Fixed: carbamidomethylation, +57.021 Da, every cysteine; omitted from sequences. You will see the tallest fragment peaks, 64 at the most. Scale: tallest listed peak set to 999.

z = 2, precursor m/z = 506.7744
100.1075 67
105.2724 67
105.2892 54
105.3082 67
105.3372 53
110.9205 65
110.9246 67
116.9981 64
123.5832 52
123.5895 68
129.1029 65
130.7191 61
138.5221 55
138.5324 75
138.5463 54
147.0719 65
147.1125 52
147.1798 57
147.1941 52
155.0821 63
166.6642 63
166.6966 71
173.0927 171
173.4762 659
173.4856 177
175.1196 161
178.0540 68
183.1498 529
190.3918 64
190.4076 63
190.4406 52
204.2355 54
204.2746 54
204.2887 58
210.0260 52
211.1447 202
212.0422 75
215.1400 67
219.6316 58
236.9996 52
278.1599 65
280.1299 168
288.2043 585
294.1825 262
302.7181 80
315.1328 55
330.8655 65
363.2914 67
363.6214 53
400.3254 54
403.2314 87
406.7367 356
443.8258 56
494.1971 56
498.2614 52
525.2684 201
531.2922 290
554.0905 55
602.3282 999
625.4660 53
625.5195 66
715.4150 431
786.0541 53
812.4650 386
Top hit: EAPLAQDLR
Posterior probability: 0.99
Theoretical neutral mass: 1011.5349 Da | Precursor mass error: -0.7 ppm
Fragment ions:
602.3282  y5
288.2043  y2
183.1498  int PL-CO
715.4150  y6
812.4650  y7
406.7367  y7^2
531.2922  y4
211.1447  int PL
525.2684  int PLAQD
173.0927  a2
280.1299  b3-H2O
175.1196  y1
403.2314  y3
315.1328  int AQD
498.2614  parent-NH3^2

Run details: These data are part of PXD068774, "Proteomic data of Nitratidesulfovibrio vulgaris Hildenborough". The sample comes from Nitratidesulfovibrio vulgaris str. Hildenborough. The study examines how the sulfonamide antibiotic sulfamethoxazole (SMX) affects the physiology and proteome of the sulfate-reducing bacterium Nitratidesulfovibrio vulgaris Hildenborough, which transforms SMX anaerobically. Triplicate cultures grown on hydrogen plus acetate with sulfate, with or without 100 µM SMX, and SMX cultures grown with lactate and sulfate were harvested in stationary phase for label-free shotgun proteomics. Conditions of this sample: strain: Hildenborough DSM 644; material: whole cell pellet; treatment: no sulfamethoxazole; dose: 0 µM; medium: hydrogen, acetate, sulfate; time: day 31, late stationary phase; extract: tryptic digest of crude extract. The sample was digested using trypsin. Peptides were fragmented with HCD and the spectra were recorded on Orbitrap Fusion.